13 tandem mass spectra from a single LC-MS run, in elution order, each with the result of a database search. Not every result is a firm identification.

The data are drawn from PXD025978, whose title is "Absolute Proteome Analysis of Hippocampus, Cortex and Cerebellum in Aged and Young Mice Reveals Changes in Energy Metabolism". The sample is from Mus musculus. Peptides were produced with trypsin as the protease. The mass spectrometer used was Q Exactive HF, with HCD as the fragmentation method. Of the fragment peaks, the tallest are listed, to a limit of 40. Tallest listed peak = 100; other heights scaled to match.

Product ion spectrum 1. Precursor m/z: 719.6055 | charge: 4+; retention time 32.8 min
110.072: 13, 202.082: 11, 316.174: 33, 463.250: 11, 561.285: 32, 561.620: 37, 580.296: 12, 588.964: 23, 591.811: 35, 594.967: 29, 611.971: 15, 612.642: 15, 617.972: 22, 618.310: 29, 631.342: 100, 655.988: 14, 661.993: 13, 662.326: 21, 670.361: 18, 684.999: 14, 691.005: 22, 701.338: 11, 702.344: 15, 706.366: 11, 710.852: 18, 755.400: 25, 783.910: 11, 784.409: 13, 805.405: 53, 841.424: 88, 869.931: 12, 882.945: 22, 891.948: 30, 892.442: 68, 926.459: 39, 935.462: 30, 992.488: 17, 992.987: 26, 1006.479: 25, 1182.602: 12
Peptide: RPTPAFHSSRTSLAGDTSNSSSPASTGAK [90%]
Fragment matches: y5 (463.250) | y7 (631.342) | y7^2 (316.174) | y9 (805.405) | y10 (892.442) | y11 (1006.479) | b6 (670.361) | b14^2 (755.400) | b15^2 (783.910) | b16^2 (841.424) | b16^3 (561.285) | b17^2 (891.948) | b17^3 (594.967) | b18^2 (935.462) | b19^2 (992.488) | b19^3 (661.993) | b20^3 (691.005) | b17-H2O^2 (882.945) | b18-H2O^2 (926.459) | int. SN (202.082) | H immonium (110.072) | b16^3 iso1 (561.620) | b19^3 iso1 (662.326) | b15^2 iso1 (784.409) | b19^2 iso1 (992.987)

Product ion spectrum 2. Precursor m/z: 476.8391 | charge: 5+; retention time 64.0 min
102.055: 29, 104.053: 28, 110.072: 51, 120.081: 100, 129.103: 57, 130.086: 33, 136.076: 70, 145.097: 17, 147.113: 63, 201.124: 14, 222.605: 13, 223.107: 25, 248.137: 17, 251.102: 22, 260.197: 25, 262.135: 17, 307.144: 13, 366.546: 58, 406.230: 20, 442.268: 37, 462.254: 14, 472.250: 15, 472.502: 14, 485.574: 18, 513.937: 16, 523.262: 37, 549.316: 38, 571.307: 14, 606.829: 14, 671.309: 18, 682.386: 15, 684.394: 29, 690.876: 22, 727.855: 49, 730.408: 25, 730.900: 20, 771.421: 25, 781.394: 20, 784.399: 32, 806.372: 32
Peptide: KEEGEAFAREHGLIFMETSAK [90%]
Fragment matches: y1 (147.113) | y4 (406.230) | b4^2 (222.605) | b12^2 (671.309) | b13^2 (727.855) | b13^3 (485.574) | b14^2 (784.399) | b14^3 (523.262) | y1-H2O (129.103) | y1-NH3 (130.086) | y2-NH3 (201.124) | E immonium (102.055) | M immonium (104.053) | H immonium (110.072) | F immonium (120.081)

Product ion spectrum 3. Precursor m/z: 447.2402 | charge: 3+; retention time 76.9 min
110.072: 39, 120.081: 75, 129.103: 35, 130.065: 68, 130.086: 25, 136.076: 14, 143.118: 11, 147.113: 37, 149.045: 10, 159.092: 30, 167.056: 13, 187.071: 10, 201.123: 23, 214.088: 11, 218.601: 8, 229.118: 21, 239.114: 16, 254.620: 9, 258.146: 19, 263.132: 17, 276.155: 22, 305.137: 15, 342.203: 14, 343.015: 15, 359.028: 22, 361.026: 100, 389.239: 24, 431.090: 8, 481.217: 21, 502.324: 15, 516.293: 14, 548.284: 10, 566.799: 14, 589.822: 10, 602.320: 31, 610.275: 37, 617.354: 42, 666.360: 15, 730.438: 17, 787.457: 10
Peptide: HTQWGIDILEK [99%]
Fragment matches: y1 (147.113) | y2 (276.155) | y3 (389.239) | y4 (502.324) | y5 (617.354) | y6 (730.438) | y7 (787.457) | b2 (239.114) | b5 (610.275) | y1-H2O (129.103) | y1-NH3 (130.086) | y2-H2O (258.146) | int. IDI (342.203) | H immonium (110.072) | W immonium (159.092)

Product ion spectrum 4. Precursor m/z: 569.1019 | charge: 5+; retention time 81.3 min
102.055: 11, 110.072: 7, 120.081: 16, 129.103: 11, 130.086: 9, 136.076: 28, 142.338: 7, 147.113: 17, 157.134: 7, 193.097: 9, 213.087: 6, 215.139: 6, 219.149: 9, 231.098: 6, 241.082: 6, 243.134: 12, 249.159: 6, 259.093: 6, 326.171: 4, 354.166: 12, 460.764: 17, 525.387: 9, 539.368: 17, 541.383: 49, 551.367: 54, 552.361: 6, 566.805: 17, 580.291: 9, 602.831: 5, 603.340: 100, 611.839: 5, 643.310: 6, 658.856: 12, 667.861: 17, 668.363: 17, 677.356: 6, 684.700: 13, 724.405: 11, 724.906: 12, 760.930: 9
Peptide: YLQRIVNHPTMLQDPDVREFLEK [60%]
Fragment matches: y1 (147.113) | y7^2 (460.764) | y9^2 (566.805) | b10^2 (611.839) | b11^2 (677.356) | y1-H2O (129.103) | y1-NH3 (130.086) | b10-H2O^2 (602.831) | a2 (249.159) | E immonium (102.055) | H immonium (110.072) | F immonium (120.081) | Y immonium (136.076)

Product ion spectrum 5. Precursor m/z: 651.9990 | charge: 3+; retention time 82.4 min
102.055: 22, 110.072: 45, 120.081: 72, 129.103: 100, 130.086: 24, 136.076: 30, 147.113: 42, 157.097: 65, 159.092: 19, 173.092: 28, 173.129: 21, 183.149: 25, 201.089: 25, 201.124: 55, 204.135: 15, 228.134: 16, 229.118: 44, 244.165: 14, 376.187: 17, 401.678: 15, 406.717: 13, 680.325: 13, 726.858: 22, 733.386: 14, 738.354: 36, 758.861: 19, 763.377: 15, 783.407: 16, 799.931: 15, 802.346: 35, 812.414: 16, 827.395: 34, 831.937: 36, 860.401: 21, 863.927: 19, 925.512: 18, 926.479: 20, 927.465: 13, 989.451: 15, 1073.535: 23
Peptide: GVAPLWMRQIPYTM[Oxidation]M[Oxidation]K [90%]
Fragment matches: y1 (147.113) | y6 (802.346) | y6^2 (401.678) | y11^2 (758.861) | y13^2 (863.927) | b2 (157.097) | b3 (228.134) | y1-NH3 (130.086) | y6-CH4SO (738.354) | y11-CH4SO^2 (726.858) | a2 (129.103) | Y immonium (136.076) | W immonium (159.092)

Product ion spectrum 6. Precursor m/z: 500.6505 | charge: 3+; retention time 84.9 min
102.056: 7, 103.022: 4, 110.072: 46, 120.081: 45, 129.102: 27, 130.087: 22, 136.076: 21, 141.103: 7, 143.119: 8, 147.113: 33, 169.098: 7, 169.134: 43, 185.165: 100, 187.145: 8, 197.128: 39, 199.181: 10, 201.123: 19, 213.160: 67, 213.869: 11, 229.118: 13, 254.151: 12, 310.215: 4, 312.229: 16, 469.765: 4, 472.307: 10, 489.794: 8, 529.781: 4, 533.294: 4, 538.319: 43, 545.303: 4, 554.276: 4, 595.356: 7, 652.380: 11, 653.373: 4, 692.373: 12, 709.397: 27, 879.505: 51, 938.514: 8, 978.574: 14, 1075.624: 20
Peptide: VIVIPVGIGPHASLK [99%]
Fragment matches: y1 (147.113) | y6 (652.380) | y7 (709.397) | y9 (879.505) | y10 (978.574) | y10^2 (489.794) | y11 (1075.624) | y11^2 (538.319) | b2 (213.160) | b3 (312.229) | y1-H2O (129.102) | y1-NH3 (130.087) | y4-NH3^2 (201.123) | y7-NH3 (692.373) | a2 (185.165) | int. PV-CO (169.134) | int. PV (197.128) | int. PVG (254.151) | int. VIP (310.215) | H immonium (110.072)

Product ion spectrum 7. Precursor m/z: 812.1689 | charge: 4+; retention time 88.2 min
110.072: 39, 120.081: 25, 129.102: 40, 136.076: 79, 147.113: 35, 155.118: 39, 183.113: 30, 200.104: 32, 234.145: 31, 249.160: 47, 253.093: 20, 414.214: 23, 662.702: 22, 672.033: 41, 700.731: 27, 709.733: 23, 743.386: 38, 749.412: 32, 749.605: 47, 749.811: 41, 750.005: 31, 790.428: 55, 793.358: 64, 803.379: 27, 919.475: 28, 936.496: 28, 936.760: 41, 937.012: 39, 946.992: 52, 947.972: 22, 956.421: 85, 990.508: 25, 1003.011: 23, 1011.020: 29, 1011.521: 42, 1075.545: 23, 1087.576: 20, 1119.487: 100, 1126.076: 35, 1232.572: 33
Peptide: YLHDLGIVHRDLKPENLLYYSLDEDSK [90%]
Fragment matches: y1 (147.113) | y2 (234.145) | y7 (793.358) | y8 (956.421) | y9 (1119.487) | y10 (1232.572) | y25^3 (990.508) | b3 (414.214) | b17^3 (672.033) | b18^3 (709.733) | y1-H2O (129.102) | a2 (249.160) | int. HD (253.093) | H immonium (110.072) | Y immonium (136.076)

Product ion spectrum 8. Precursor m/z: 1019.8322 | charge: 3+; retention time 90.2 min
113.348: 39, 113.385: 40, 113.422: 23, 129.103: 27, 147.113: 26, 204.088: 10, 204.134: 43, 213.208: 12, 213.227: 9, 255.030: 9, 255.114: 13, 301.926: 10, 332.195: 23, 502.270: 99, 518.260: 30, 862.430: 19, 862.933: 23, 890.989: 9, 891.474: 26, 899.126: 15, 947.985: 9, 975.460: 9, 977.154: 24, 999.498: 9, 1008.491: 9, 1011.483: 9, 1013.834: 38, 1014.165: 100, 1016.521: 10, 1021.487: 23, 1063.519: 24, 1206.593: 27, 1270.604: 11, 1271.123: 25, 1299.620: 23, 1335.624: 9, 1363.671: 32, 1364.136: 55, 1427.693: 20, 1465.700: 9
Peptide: ELRLRGYDYGPQFQGICEATLEGEQGK [90%]
Fragment matches: y1 (147.113) | y2 (204.134) | y3 (332.195) | y5 (518.260) | b8^2 (502.270) | b14^2 (862.430) | b18^2 (1063.519) | b22^2 (1270.604) | b24^2 (1363.671) | b25^2 (1427.693) | y1-H2O (129.103) | b10-NH3 (1206.593) | parent-H2O^3 (1013.834) | parent-NH3^3 (1014.165) | b14^2 iso1 (862.933)

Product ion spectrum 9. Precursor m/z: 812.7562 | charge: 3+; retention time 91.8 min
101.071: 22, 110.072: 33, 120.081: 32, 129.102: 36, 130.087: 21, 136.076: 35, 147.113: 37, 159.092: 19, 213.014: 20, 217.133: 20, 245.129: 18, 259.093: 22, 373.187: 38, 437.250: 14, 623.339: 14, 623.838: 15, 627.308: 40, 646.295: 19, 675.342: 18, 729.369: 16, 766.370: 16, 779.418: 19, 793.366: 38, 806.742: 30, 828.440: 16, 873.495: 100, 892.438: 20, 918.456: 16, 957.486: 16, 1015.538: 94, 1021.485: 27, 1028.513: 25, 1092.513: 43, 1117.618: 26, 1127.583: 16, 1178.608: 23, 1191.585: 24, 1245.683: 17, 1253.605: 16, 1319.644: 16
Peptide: IQRFLSQPFQVAEVFTGHM[Oxidation]GK [90%]
Fragment matches: y1 (147.113) | y6 (646.295) | y7 (793.366) | y8 (892.438) | y9 (1021.485) | y10 (1092.513) | y11 (1191.585) | y12 (1319.644) | b7 (873.495) | b7^2 (437.250) | b9 (1117.618) | b10 (1245.683) | b10^2 (623.339) | y1-H2O (129.102) | y1-NH3 (130.087) | y7-CH4SO (729.369) | y8-CH4SO (828.440) | y9-CH4SO (957.486) | y10-CH4SO (1028.513) | y11-CH4SO (1127.583) | parent-H2O^3 (806.742) | int. PF-CO (217.133) | int. PF (245.129) | int. QPF (373.187) | Q immonium (101.071) | H immonium (110.072) | F immonium (120.081) | b10^2 iso1 (623.838)

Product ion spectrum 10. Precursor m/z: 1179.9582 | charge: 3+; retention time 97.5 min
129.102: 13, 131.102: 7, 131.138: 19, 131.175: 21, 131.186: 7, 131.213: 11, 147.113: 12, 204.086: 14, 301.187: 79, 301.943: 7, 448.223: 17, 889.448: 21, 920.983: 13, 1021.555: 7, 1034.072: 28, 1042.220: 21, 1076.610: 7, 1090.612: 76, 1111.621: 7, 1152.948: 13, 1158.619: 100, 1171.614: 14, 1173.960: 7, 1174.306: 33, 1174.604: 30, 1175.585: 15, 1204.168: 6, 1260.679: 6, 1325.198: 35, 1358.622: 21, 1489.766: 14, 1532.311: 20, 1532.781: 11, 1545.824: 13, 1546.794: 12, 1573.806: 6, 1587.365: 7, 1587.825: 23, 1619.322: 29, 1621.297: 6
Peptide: IANDIRFLGSGPRSGLGELILPENEPGSSIM[Oxidation]PGK [60%]
Fragment matches: y1 (147.113) | y3 (301.187) | y4 (448.223) | y9 (889.448) | y13 (1358.622) | b18^2 (920.983) | b20^2 (1034.072) | b21^2 (1090.612) | b24^2 (1260.679) | b25^2 (1325.198) | b30^2 (1545.824) | b31^2 (1619.322) | y1-H2O (129.102) | parent-CH4SO^3 (1158.619) | parent-H2O^3 (1173.960)

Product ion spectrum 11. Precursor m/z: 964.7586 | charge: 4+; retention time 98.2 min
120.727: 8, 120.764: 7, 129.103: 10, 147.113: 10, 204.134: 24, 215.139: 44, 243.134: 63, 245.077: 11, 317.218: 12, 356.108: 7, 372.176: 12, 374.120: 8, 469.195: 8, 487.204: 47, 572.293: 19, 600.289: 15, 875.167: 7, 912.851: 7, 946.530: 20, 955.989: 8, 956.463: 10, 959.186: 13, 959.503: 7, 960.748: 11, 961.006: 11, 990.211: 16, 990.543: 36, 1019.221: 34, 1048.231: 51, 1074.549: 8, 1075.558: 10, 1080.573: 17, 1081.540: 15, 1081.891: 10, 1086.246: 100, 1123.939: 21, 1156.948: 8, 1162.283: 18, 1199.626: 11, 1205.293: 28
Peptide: LEEDINSSMTNSTAASRPPVTLRLVVPATQCGSLIGK [90%]
Fragment matches: y1 (147.113) | y2 (204.134) | y3 (317.218) | y27^3 (912.851) | y28^3 (946.530) | y29^3 (990.211) | y30^3 (1019.221) | y31^3 (1048.231) | y32^3 (1086.246) | y33^3 (1123.939) | y34^3 (1162.283) | y35^3 (1205.293) | b2 (243.134) | b3 (372.176) | b4 (487.204) | b5 (600.289) | y1-H2O (129.103) | y10-H2O (959.503) | b4-H2O (469.195) | a2 (215.139) | a5 (572.293) | int. ED (245.077) | int. EED-H2O (356.108) | int. EED (374.120) | y29^3 iso1 (990.543)

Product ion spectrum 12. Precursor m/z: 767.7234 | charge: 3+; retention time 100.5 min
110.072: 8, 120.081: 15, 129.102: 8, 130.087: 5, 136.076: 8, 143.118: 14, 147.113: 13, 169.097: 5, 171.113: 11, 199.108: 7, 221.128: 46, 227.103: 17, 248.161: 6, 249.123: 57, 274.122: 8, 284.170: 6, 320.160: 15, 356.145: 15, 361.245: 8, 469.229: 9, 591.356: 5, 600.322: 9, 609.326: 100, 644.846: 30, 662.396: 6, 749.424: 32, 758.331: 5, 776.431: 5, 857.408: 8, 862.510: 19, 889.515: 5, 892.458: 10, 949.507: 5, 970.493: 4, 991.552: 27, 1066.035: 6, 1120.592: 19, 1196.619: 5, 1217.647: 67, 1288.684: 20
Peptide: AVCMLSNTTAIAEAWARLDHK [90%]
Fragment matches: y1 (147.113) | y2 (284.170) | y10 (1196.619) | y16^2 (892.458) | y19^2 (1066.035) | b2 (171.113) | b3 (274.122) | y1-H2O (129.102) | y1-NH3 (130.087) | a2 (143.118) | H immonium (110.072)

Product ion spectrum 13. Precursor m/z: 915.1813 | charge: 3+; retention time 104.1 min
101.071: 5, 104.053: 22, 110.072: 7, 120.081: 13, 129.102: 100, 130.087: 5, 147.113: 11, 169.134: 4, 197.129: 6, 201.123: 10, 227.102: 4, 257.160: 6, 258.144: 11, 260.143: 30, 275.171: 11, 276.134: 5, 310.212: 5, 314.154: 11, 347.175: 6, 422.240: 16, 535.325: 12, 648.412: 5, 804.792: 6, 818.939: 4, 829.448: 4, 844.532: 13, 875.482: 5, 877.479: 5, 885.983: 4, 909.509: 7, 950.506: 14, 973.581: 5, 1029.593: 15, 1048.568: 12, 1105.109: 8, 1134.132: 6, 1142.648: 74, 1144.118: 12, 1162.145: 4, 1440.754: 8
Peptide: LSMKPEPLFRSVGNTIEPVILFQK [90%]
Fragment matches: y1 (147.113) | y2 (275.171) | y3 (422.240) | y4 (535.325) | y5 (648.412) | y7 (844.532) | y8 (973.581) | y18^2 (1029.593) | y20^2 (1142.648) | y21^3 (804.792) | b2 (201.123) | b15^2 (829.448) | b16^2 (885.983) | b17^2 (950.506) | b19^2 (1048.568) | b20^2 (1105.109) | y1-H2O (129.102) | y1-NH3 (130.087) | y2-H2O (257.160) | y2-NH3 (258.144) | y20-NH3^2 (1134.132) | b3-H2O (314.154) | b16-NH3^2 (877.479) | parent-NH3^3 (909.509) | int. PV-CO (169.134) | int. PV (197.129) | int. PE (227.102) | int. MK (260.143) | int. FQ (276.134) | int. PVI (310.212) | int. SMK (347.175) | Q immonium (101.071) | M immonium (104.053) | F immonium (120.081)